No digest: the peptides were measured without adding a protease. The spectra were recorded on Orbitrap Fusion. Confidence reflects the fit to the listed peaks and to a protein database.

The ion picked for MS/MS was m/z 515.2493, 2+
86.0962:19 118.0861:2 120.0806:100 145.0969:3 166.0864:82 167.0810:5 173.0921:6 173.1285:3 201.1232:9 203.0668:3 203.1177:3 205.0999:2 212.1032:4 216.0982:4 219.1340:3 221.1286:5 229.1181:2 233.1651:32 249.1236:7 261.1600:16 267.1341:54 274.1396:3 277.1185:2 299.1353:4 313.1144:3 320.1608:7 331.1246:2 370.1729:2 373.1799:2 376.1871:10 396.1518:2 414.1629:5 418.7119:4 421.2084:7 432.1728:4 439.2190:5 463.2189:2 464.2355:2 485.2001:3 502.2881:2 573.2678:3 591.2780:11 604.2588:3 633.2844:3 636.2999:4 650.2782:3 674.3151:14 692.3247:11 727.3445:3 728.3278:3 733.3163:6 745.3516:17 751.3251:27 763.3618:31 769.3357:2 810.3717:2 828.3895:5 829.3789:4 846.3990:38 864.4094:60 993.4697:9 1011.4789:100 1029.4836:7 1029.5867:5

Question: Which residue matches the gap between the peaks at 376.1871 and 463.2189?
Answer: With a residue mass of 87.0320, serine (S) matches the gap of 87.0318.

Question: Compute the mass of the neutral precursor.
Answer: By the relation M = (m/z − 1.00728) × 2, M is 1028.484 Da.

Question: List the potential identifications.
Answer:
1) FLDSQTATF: 99%

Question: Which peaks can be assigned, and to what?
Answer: 86.0962 -> L/I immonium; 120.0806 -> F immonium; 145.0969 -> int. TA-CO; 166.0864 -> y1; 173.0921 -> int. TA; 201.1232 -> int. LD-CO; 203.0668 -> int. DS; 216.0982 -> int. SQ; 229.1181 -> int. LD; 233.1651 -> a2; 249.1236 -> y2-H2O; 261.1600 -> b2; 267.1341 -> y2; 274.1396 -> int. TAT; 313.1144 -> int. DSQ-H2O; 320.1608 -> y3-H2O; 331.1246 -> int. DSQ; 376.1871 -> b3; 421.2084 -> y4-H2O; 432.1728 -> int. DSQT; 439.2190 -> y4; 463.2189 -> b4; 573.2678 -> b5-H2O; 591.2780 -> b5; 636.2999 -> y6-H2O; 674.3151 -> b6-H2O; 692.3247 -> b6; 745.3516 -> b7-H2O; 751.3251 -> y7-H2O; 763.3618 -> b7; 769.3357 -> y7; 846.3990 -> b8-H2O; 864.4094 -> b8; 1029.4836 -> p

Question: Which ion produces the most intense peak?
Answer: m/z 120.0806 is F immonium: the immonium ion of phenylalanine.